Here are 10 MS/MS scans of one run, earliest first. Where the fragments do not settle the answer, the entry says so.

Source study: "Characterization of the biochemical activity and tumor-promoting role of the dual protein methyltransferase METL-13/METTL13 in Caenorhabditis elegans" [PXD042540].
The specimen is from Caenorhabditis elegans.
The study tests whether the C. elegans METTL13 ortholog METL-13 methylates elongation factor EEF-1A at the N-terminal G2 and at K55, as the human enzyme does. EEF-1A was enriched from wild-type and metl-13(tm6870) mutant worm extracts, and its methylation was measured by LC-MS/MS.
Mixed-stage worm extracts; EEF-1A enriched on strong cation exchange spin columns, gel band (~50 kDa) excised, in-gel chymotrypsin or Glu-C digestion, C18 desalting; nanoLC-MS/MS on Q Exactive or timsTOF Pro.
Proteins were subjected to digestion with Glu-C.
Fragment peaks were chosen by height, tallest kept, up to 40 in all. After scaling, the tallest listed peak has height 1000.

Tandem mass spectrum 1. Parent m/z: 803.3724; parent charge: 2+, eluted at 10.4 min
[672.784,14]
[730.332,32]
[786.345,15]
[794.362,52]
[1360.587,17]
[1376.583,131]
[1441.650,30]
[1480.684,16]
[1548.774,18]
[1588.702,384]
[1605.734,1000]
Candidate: QTPNVSTHHDENVQ, probability 0.60
Observed mass: 1604.730 Da
Ion assignments: 730.332 is b13++, 794.362 is precursor-H2O++, 1360.587 is b12, 1441.650 is b13-H2O, 1605.734 is precursor

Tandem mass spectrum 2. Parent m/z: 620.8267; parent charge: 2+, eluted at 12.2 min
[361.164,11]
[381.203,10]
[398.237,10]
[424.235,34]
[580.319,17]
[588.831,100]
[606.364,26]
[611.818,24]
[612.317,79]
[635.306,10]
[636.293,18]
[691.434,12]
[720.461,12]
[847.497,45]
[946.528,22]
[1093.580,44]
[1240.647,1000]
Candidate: RQLAHLQVM[+15.9949]E, probability 0.70
Observed mass: 1239.639 Da
Ion assignments: 588.831 is precursor-CH4SO++, 611.818 is precursor-H2O++, 612.317 is precursor-NH3++, 635.306 is y5, 847.497 is b7, 1093.580 is b9, 1240.647 is precursor

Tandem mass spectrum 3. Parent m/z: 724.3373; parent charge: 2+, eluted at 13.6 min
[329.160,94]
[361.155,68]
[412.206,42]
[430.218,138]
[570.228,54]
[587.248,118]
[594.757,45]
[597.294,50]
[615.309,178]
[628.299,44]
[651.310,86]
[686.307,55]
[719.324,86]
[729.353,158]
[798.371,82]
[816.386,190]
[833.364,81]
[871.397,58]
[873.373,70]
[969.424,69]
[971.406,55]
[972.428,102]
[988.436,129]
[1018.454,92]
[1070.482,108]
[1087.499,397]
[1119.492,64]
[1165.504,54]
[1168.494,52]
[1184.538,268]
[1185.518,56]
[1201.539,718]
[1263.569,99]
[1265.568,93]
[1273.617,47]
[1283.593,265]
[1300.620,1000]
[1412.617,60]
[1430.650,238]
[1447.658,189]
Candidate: SQLTGQNSGDVNVE, probability 0.99
Precursor mass error: +1.0 ppm
Protein match: Keratin, type I cytoskeletal 9 (KRT9, P35527)
Observed mass: 1446.660 Da
Specificity: one end was not made by the enzyme
Ion assignments: 597.294 is b6-H2O, 615.309 is b6, 719.324 is y7, 729.353 is b7, 798.371 is b8-H2O, 816.386 is b8, 833.364 is y8, 971.406 is b10-NH3, 988.436 is b10, 1018.454 is y10, 1070.482 is b11-NH3, 1087.499 is b11, 1119.492 is y11, 1201.539 is b12, 1283.593 is b13-NH3, 1300.620 is b13, 1447.658 is precursor

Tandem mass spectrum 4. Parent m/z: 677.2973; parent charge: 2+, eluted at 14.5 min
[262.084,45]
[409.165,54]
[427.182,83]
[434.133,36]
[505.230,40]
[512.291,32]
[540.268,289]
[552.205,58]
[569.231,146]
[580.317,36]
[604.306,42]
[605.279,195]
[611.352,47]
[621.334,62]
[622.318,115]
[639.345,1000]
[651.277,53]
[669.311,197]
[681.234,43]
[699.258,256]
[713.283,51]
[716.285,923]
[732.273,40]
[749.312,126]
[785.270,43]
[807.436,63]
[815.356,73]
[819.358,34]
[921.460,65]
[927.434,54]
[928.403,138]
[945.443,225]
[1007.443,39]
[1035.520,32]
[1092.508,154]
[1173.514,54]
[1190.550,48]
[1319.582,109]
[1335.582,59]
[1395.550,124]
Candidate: STTGGNSGSPVFNE, probability 0.75
Observed mass: 1352.580 Da
Ion assignments: 409.165 is y3, 732.273 is b9-NH3, 749.312 is b9, 819.358 is y8-NH3, 927.434 is b11-H2O, 928.403 is b11-NH3, 945.443 is b11, 1007.443 is y10, 1092.508 is b12

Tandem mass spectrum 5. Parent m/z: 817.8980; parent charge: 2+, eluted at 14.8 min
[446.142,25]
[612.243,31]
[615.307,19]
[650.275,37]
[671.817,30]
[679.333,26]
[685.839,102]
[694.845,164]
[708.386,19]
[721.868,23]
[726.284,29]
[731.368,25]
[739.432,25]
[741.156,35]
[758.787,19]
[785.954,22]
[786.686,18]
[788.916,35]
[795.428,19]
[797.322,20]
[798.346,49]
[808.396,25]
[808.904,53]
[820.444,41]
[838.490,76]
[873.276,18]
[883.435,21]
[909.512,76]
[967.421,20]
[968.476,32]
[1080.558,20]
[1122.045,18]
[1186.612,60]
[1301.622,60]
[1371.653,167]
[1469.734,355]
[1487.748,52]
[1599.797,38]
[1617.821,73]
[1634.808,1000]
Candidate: [+26.0157]-IKSAGGQAVANYDSVE, probability 0.35
Observed mass: 1633.781 Da
Ion assignments: 612.243 is y5, 685.839 is b14-H2O++, 694.845 is b14++, 726.284 is y6, 797.322 is y7, 808.904 is precursor-H2O++, 838.490 is b9, 909.512 is b10, 967.421 is y9, 1186.612 is b12, 1301.622 is b13, 1371.653 is b14-NH3, 1469.734 is b15-H2O, 1487.748 is b15

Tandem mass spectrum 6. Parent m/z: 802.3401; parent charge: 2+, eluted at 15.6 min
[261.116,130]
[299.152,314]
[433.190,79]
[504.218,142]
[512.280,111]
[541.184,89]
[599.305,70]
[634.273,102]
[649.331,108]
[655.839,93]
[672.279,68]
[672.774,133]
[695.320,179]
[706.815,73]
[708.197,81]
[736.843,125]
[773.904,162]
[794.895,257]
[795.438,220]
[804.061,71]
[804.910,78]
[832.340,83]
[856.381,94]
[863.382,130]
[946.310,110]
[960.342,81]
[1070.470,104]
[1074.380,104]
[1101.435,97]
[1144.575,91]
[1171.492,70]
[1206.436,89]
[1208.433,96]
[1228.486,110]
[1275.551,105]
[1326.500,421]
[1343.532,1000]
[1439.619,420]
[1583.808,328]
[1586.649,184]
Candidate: ANLVNNDDDEAGDIE, probability 0.90
Precursor mass error: +0.7 ppm
Protein match: Zinc finger CCCH domain-containing protein 15 homolog (F27D4.4, Q93618)
Observed mass: 1602.666 Da
Specificity: one end was not made by the enzyme
Ion assignments: 433.190 is y4, 512.280 is b5, 856.381 is b8, 960.342 is y9-H2O, 1074.380 is y10-H2O, 1171.492 is b11, 1206.436 is y11, 1228.486 is b12, 1326.500 is b13-NH3, 1343.532 is b13, 1439.619 is b14-NH3

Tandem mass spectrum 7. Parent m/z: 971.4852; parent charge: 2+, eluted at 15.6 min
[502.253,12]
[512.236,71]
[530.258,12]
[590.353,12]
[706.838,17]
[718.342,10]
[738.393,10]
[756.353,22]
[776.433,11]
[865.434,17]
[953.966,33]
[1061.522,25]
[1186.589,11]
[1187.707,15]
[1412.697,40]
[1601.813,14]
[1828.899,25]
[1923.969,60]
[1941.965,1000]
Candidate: NVQSTPEPNQAWTTQLK, probability 0.90
Precursor mass error: -1.7 ppm
Observed mass: 1940.956 Da
Specificity: one end was not made by the enzyme
Ion assignments: 530.258 is b5, 590.353 is y5, 756.353 is b7, 776.433 is y6, 1941.965 is precursor

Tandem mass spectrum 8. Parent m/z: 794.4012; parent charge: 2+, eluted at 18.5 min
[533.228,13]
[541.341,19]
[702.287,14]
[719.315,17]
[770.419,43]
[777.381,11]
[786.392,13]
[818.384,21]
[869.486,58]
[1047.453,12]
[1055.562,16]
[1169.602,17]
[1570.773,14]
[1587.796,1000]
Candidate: FGDVNWVNDPAVVR, probability 0.90
Precursor mass error: +2.3 ppm
Protein match: Acetyl-CoA hydrolase (acer-1, Q18599)
Observed mass: 1586.788 Da
Specificity: one end was not made by the enzyme
Ion assignments: 533.228 is b5, 541.341 is y5, 702.287 is b6-NH3, 719.315 is b6, 770.419 is y7, 818.384 is b7, 869.486 is y8, 1047.453 is b9, 1055.562 is y9, 1169.602 is y10, 1587.796 is precursor

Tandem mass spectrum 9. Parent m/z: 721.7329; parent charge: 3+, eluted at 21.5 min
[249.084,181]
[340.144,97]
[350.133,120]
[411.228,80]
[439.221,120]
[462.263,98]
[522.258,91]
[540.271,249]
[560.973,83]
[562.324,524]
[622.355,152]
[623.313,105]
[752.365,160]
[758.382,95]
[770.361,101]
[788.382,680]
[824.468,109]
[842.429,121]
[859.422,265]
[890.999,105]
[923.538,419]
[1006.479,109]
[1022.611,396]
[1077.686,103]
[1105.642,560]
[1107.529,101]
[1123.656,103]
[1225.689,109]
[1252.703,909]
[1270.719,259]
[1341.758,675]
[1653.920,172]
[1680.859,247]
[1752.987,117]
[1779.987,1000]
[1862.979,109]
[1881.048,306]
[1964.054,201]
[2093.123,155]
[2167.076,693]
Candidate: no reliable match
Observed mass: 2162.177 Da

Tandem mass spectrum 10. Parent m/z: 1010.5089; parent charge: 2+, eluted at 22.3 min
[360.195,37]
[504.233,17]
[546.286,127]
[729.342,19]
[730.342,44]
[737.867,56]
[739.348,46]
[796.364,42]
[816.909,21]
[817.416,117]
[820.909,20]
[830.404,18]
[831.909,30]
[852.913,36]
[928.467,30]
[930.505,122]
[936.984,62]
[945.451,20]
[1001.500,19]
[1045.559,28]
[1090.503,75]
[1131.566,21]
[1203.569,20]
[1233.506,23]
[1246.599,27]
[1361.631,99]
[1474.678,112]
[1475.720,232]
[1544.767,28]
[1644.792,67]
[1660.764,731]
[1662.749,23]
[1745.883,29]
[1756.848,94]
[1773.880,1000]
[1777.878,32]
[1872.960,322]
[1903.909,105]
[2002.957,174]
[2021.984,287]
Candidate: [+42.0106]-ANFQSKVINSDDIWIVE, probability 0.60
Observed mass: 2019.003 Da
Ion assignments: 546.286 is y4, 729.342 is b13-NH3++, 737.867 is b13++, 817.416 is b7, 928.467 is b16-NH3++, 930.505 is b8, 936.984 is b16++, 945.451 is y16-NH3++, 1001.500 is precursor-H2O++, 1090.503 is y9, 1131.566 is b10, 1203.569 is y10, 1246.599 is b11, 1361.631 is b12, 1660.764 is b14, 1745.883 is a15, 1756.848 is b15-NH3, 1773.880 is b15, 1872.960 is b16